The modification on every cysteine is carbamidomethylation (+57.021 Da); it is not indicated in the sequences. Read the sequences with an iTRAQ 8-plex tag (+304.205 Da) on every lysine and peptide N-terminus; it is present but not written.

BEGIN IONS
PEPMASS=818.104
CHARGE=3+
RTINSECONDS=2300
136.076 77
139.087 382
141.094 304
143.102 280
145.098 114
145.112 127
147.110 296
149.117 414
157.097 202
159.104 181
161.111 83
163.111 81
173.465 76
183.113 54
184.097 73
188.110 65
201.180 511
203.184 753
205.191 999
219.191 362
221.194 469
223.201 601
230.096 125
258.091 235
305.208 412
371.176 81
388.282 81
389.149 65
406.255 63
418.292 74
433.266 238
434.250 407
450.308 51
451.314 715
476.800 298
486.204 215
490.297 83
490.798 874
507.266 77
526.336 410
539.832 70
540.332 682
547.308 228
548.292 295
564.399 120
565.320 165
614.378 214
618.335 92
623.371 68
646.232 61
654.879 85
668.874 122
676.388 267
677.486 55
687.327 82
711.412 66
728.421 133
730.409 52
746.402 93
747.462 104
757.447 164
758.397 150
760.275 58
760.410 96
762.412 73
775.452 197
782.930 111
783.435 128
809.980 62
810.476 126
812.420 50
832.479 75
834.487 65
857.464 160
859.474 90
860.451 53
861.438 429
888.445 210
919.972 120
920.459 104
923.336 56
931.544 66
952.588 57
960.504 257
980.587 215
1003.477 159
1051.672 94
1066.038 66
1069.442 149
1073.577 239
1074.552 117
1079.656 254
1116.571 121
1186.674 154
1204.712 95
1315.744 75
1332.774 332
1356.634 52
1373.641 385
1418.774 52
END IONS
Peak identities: 451.314 (y1 +K), 614.378 (y2 +Y), 728.421 (y3 +N), 888.445 (y4 +C), 1003.477 (y5 +D), 1116.571 (y6 +L), 1373.641 (y8 +PC), 687.327 (y8^2), 434.250 (b1 +E), 548.292 (b2 +N), 980.587 (b3 +K), 490.798 (b3^2), 1079.656 (b4 +V), 540.332 (b4^2), 668.874 (b6^2 +PC), 782.930 (b8^2 +LD), 919.972 (b10^2 +CN), 1356.634 (y8-NH3), 406.255 (a1), 952.588 (a3), 1051.672 (a4), 812.420 (precursor-NH3^3), 389.149 (CLD internal), 646.232 (PCLDC internal), 136.076 (Imm-Y), 305.208 (whole tag), 783.435 (b8^2 13C)
Proposed peptide: ENKVPCLDCNYK
How sure: 0.99
Modified residues: only the fixed ones; Calculated mass: 2451.3018 Da; Explained intensity: 31%; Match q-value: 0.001; Measured neutral mass: 2451.290 Da

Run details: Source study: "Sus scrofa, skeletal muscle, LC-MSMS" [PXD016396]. The sample was prepared from Sus scrofa domesticus. Sample details: run type: fraction series; strain: Duroc x Landrace x Large White crossbred; material: longissimus dorsi skeletal muscle; multiplexed diets: control (1.31% lysine), lysine deficiency (0.83% lysine), lysine rescue, pooled reference; fraction: 12. Proteins were proteolysed with trypsin. Fragmentation by HCD; spectra measured on Orbitrap Fusion.